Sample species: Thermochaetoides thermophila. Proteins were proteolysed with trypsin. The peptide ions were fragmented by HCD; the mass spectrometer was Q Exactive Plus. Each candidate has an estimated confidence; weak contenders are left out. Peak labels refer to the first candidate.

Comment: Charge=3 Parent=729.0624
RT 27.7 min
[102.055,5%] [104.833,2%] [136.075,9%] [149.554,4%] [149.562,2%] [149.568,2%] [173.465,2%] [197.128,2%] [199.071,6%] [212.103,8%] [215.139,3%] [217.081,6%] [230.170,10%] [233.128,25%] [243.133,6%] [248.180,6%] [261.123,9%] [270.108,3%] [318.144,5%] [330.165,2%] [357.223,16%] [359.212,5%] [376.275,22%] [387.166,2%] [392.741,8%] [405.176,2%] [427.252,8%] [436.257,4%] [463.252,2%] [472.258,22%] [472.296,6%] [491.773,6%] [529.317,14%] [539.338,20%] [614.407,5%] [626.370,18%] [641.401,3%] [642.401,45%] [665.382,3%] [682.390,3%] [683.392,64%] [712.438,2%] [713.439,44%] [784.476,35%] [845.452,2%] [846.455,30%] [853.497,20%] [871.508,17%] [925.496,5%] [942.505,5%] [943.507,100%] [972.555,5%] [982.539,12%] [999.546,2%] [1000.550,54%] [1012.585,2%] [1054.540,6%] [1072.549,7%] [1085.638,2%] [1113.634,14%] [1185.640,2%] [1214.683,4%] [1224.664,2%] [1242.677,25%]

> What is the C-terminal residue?
K (lysine).

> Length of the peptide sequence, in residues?
Peptide length = 16 residues.

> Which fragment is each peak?
376.28 = y1 | 539.34 = y2 | 626.37 = y3 | 683.39 = y4 | 846.46 = y5 | 943.51 = y6 | 472.26 = y6++ | 1072.55 = y7 | 1185.64 = y8 | 359.21 = b1 | 472.30 = b2 | 529.32 = b3 | 642.40 = b4 | 713.44 = b5 | 784.48 = b6 | 871.51 = b7 | 1000.55 = b8 | 1113.63 = b9 | 1242.68 = b10 | 665.38 = y4-H2O | 925.50 = y6-H2O | 463.25 = y6-H2O++ | 1054.54 = y7-H2O | 853.50 = b7-H2O | 982.54 = b8-H2O | 1224.66 = b10-H2O | 614.41 = a4 | 972.56 = a8 | 1085.64 = a9 | 1214.68 = a10 | 199.07 = internal-SE-H2O | 215.14 = internal-EL-CO | 217.08 = internal-SE | 233.13 = internal-PY-CO | 243.13 = internal-EL | 261.12 = internal-PY | 318.14 = internal-PYG | 330.17 = internal-SEL | 405.18 = internal-PYGS | 102.06 = imm(E) | 136.08 = imm(Y) | 230.17 = intact tag

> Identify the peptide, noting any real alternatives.
[TMT6plex]-EIGIAASELEPYGSYK[TMT6plex] 0.99